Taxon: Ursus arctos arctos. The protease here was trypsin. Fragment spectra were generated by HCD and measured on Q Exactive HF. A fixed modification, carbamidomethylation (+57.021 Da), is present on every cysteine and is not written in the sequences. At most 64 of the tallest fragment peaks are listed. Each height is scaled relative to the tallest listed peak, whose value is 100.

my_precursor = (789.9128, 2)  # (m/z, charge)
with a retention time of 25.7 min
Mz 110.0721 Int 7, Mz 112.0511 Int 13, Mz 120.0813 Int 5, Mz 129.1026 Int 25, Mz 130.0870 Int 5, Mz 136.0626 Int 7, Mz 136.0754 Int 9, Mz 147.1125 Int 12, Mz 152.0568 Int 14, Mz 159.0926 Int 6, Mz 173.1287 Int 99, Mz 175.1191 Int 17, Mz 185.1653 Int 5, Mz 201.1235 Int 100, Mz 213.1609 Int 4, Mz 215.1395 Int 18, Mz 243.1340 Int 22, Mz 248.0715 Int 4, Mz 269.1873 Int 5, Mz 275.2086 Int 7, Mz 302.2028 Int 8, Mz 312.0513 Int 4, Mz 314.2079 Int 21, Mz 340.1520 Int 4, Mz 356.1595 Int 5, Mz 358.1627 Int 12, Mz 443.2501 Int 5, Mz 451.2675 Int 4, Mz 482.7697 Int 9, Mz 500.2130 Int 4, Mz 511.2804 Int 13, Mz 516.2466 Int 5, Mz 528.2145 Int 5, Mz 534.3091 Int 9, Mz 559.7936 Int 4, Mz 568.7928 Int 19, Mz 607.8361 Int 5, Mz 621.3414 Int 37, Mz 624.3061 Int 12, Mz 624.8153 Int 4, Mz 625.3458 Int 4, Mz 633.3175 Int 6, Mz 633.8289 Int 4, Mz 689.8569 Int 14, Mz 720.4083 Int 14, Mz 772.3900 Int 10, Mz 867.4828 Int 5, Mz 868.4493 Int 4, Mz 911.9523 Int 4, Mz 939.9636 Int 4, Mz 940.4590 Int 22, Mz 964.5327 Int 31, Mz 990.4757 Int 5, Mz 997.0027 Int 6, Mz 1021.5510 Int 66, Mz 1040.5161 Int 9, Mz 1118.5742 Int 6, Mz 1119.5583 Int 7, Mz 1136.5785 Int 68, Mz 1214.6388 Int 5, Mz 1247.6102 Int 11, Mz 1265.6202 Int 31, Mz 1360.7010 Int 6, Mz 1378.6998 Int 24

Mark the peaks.
147.11: y(1), 275.21: y(2), 534.31: y(4), 621.34: y(5), 720.41: y(6), 867.48: y(7), 964.53: y(8), 482.77: y(8) 2+, 1021.55: y(9), 511.28: y(9) 2+, 1136.58: y(10), 568.79: y(10) 2+, 1265.62: y(11), 633.32: y(11) 2+, 1378.70: y(12), 689.86: y(12) 2+, 201.12: b(2), 314.21: b(3), 443.25: b(4), 129.10: y(1)-H2O, 130.09: y(1)-NH3, 1118.57: y(10)-H2O, 1119.56: y(10)-NH3, 559.79: y(10)-H2O 2+, 1247.61: y(11)-H2O, 624.31: y(11)-H2O 2+, 1360.70: y(12)-H2O, 173.13: a(2), 185.17: int VL-CO, 213.16: int VL, 215.14: int LE-CO, 243.13: int LE, 248.07: int SC, 340.15: int LEN(+0.98)-H2O, 358.16: int LEN(+0.98), 120.08: immonium F

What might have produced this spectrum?
* TVLEN(+0.98)GPFVSCVKK (prob. 0.99)

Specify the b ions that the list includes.
b2, b3 and b4.